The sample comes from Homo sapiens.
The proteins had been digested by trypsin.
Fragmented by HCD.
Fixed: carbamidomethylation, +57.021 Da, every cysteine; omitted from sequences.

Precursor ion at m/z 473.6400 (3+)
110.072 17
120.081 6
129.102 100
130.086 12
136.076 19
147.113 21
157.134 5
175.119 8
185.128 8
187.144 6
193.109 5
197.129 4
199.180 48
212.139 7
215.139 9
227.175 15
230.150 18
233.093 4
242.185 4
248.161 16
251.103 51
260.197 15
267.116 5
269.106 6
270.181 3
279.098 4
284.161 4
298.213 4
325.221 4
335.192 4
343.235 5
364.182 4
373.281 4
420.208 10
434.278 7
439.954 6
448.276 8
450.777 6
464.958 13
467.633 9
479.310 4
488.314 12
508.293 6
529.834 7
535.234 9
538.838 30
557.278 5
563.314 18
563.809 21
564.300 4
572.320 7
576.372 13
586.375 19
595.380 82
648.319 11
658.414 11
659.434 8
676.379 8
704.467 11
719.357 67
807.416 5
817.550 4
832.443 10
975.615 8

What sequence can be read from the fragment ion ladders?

Precursor m/z = 473.6400, charge = 3+, neutral mass = 1417.898 Da.

With water plus a proton (19.018) as the starting point, the y ladder from the C-terminus reads:
y1 147.113: +128.095 = K
y2 248.161: +101.048 = T
y3 335.192: +87.031 = S
y4 448.276: +113.084 = L/I
y5 576.372: +128.096 = K
y6 704.467: +128.095 = K
y7 817.550: +113.083 = L/I
y9 975.615: +158.065 = possibly A + S, or G + T (order not shown)
The whole peptide (MH+) lies 443.29 above the last y ion, matching a stretch of undetermined residues

Starting from a proton (1.007), the b series reads from the N-terminus:
b2 230.150: +229.143 = possibly K + T (order not shown)
b3 343.235: +113.085 = L/I

Across the two ladders, b 343.235 to the complement of y 975.615: 101.06 = T

These steps get as far as (229.143 Da)LT(158.065 Da)LKKLSTK, leaving the gaps open. Mass does not tell L from I, so L stands for either.

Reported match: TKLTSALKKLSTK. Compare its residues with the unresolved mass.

The gap of 229.143 is TK, calculated 229.143.
The gap of 158.065 is SA, calculated 158.069.
Its calculated mass is 1417.887 Da, and the precursor gives 1417.898.

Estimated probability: 0.90
Annotation:
| m/z | ion |
|---|---|
| 129.102 | y1-H2O |
| 595.380 | y11^2 |
| 538.838 | y10^2 |
| 147.113 | y1 |
| 586.375 | b11^2 |
| 230.150 | b2 |
| 248.161 | y2 |
| 576.372 | y5 |
| 488.314 | y9^2 |
| 130.086 | y1-NH3 |
| 704.467 | y6 |
| 467.633 | precursor-H2O^3 |
| 448.276 | y4 |
| 975.615 | y9 |
| 659.434 | y12^2 |
| 212.139 | b2-H2O |
| 529.834 | y10-H2O^2 |
| 439.954 | y12^3 |
| 343.235 | b3 |
| 817.550 | y7 |
| 335.192 | y3 |
| 325.221 | b3-H2O |
| 479.310 | y9-H2O^2 |